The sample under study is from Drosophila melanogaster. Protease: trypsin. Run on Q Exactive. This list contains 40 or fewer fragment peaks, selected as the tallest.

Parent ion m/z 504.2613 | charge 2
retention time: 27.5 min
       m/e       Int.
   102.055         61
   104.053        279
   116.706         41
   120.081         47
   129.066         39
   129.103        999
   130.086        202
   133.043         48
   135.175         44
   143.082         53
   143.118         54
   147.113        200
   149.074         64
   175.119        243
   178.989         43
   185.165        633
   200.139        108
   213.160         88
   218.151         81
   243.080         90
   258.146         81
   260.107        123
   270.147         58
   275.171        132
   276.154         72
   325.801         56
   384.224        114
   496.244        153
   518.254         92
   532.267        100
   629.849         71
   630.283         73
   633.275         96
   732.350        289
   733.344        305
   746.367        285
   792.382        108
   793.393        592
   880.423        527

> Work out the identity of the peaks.
129.103: y1-H2O
733.344: b6
732.350: y7
130.086: y1-NH3
147.113: y1
275.171: y3
200.139: y2-H2O
633.275: y6
518.254: y5
258.146: y3-NH3
218.151: y2
102.055: immonium E
120.081: immonium F

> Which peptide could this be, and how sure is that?
KFVDNEGAK (0.99)